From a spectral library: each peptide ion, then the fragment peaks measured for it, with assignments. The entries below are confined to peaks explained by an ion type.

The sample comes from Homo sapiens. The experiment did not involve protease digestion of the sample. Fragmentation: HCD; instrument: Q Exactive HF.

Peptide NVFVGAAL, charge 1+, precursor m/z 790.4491
72.082   16% "imm(V)"
86.097   22% "imm(L/I)"
87.056   6% "a1"
120.081   59% "imm(F)"
132.102   5% "y1"
186.124   41% "a2"
200.103   12% "int GAA"
203.139   12% "y2"
214.119   76% "b2"
219.149   12% "int VF-CO"
228.135   14% "int VGA"
247.144   18% "int VF"
274.175   5% "y3"
299.172   12% "int VGAA"
304.166   13% "int FVG"
313.188   5% "y4-H2O"
331.197   5% "y4"
333.192   9% "a3"
361.187   100% "b3"
375.203   12% "int FVGA"
430.267   7% "y5"
460.255   5% "b4"
517.277   5% "b5"
571.287   8% "b6-NH3"
577.335   5% "y6"
588.315   7% "b6"
Confidence in the match: secure, 99%

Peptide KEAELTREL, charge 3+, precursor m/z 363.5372
84.045   13% "imm(E-H2O)"
84.081   53% "imm(K-NH3)"
86.097   100% "imm(L/I)"
101.108   4% "a1"
102.056   20% "imm(E)"
132.102   20% "y1"
173.093   6% "int EA-CO"
183.077   4% "int EA-H2O"
201.087   5% "int EA"
240.135   11% "b2-H2O"
241.118   3% "b2-NH3"
243.134   7% "y2-H2O"
258.144   10% "b2"
259.651   3% "y4++"
311.172   5% "b3-H2O"
312.155   4% "b3-NH3"
329.182   18% "b3"
387.200   4% "int TRE"
417.246   21% "y3"
430.230   4% "a4"
440.215   10% "b4-H2O"
441.199   3% "b4-NH3"
458.225   23% "b4"
470.745   3% "b8-NH3++"
500.284   8% "y4-H2O"
518.294   79% "y4"
571.309   4% "b5"
613.368   7% "y5-H2O"
631.378   10% "y5"
742.411   3% "y6-H2O"
Confidence in the match: secure, 99%

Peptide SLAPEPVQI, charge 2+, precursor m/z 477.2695
70.066   69% "imm(P)"
72.082   65% "imm(V)"
84.045   17% "imm(E-H2O)"
86.097   87% "imm(L/I)"
101.072   33% "imm(Q)"
102.055   16% "imm(E)"
132.102   58% "y1"
173.129   77% "a2"
201.124   100% "b2"
242.150   43% "y2-H2O"
243.134   33% "y2-NH3"
260.161   22% "y2"
272.161   20% "b3"
298.140   8% "int APE"
324.156   22% "int PEP"
325.188   29% "int PVQ"
423.224   24% "int PEPV"
456.282   21% "y4"
498.258   17% "b5"
551.283   11% "int PEPVQ"
595.308   7% "b6"
682.378   6% "y6"
Confidence in the match: secure, 99%

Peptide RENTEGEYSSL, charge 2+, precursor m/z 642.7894
102.056   9% "imm(E)"
132.102   26% "y1"
136.076   59% "imm(Y)"
147.077   5% "int SS-CO"
157.061   5% "int SS-H2O"
175.072   14% "int SS"
187.072   8% "int EG"
201.124   9% "y2-H2O"
219.134   46% "y2"
233.092   8% "int YS-H2O"
251.103   7% "int YS"
286.152   4% "b2"
288.156   4% "y3-H2O"
306.167   6% "y3"
306.641   3% "b5-H2O++"
400.194   3% "b3"
408.678   4% "b7++"
501.244   6% "b4"
630.285   21% "b5"
687.308   12% "b6"
788.355   9% "a7"
798.335   4% "b7-H2O"
816.349   100% "b7"
951.419   14% "a8"
979.413   32% "b8"
1038.453   13% "a9"
1048.442   16% "b9-H2O"
1049.429   4% "b9-NH3"
1066.447   24% "b9"
1125.483   4% "a10"
1135.466   8% "b10-H2O"
1153.475   10% "b10"
Confidence in the match: secure, 99%

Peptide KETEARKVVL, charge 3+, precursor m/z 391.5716
84.045   5% "imm(E-H2O)"
84.081   100% "imm(K-NH3)"
86.097   48% "imm(L/I)"
102.056   7% "imm(E)"
132.102   49% "y1"
231.171   12% "y2"
240.135   6% "b2-H2O"
241.118   8% "b2-NH3"
343.240   15% "y6++"
385.896   26% "precursor-NH3+++"
413.724   10% "b7-NH3++"
422.239   4% "b7++"
458.285   14% "y8++"
462.767   9% "b8-H2O++"
463.260   11% "b8-NH3++"
471.772   12% "b8++"
512.793   11% "b9-NH3++"
513.801   14% "y9-H2O++"
521.307   9% "b9++"
522.808   16% "y9++"
715.374   5% "b6"
Confidence in the match: secure, 99%

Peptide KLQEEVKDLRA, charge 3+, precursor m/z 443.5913
101.072   8% "imm(Q)"
101.108   7% "a1"
102.056   19% "imm(E)"
242.150   21% "int LQ"
258.109   10% "int QE"
293.171   12% "y5-NH3++"
301.685   17% "y5++"
351.220   22% "y6++"
353.217   6% "b3-NH3"
359.240   100% "y3"
371.193   6% "int LQE"
387.152   9% "int QEE"
406.735   7% "y7-H2O++"
437.914   35% "precursor-NH3+++"
471.257   6% "y8-H2O++"
472.240   18% "int EVKD"
474.268   67% "y4"
480.263   6% "y8++"
482.261   8% "b4-NH3"
485.764   6% "b8++"
486.259   6% "int EEVK"
499.289   6% "b4"
535.286   21% "y9-H2O++"
535.780   29% "y9-NH3++"
544.292   18% "y9++"
600.834   31% "y10++"
602.363   34% "y5"
611.304   12% "b5-NH3"
628.331   10% "b5"
701.432   14% "y6"
830.473   9% "y7"
959.517   19% "y8"
Confidence in the match: secure, 99%